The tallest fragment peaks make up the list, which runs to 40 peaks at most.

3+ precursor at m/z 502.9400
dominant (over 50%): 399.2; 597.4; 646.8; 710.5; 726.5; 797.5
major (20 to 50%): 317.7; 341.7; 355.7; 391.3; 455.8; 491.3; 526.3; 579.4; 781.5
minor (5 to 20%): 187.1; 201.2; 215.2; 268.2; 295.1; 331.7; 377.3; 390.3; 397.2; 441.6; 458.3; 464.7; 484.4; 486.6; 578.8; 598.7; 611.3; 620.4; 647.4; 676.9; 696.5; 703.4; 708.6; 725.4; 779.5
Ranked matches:
#1 TLK[+8.0142]DIMAEAEELK[+8.0142] (confidence 0.99)
PTMs: a heavy SILAC label on K3 and a heavy SILAC label on K13; Monoisotopic mass: 1505.7982 Da; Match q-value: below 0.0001; Protein: L-lactate dehydrogenase 1 (ldh1, A6QDL6); Protein positions: 305-317; Organism: Staphylococcus aureus; Observed mass: 1505.798 Da
Fragment ions: {"215.2": "b2", "268.2": "y2", "390.3": "y7-H2O^2", "391.3": "b7^2", "397.2": "y3", "399.2": "y7^2", "455.8": "b8^2", "464.7": "y8^2", "491.3": "b9^2", "526.3": "y4", "578.8": "y10^2", "579.4": "b5", "597.4": "y5", "611.3": "b11-H2O^2", "620.4": "b11^2", "646.8": "y11^2", "676.9": "b12^2", "703.4": "y12^2", "710.5": "b6", "726.5": "y6", "781.5": "b7", "797.5": "y7"}

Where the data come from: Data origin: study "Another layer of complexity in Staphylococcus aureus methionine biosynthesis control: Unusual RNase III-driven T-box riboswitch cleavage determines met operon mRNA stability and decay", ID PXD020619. The sample originates from Staphylococcus aureus subsp. aureus str. Newman. Proteins were proteolysed with trypsin. Fragment m/z values are accurate only to about 0.5.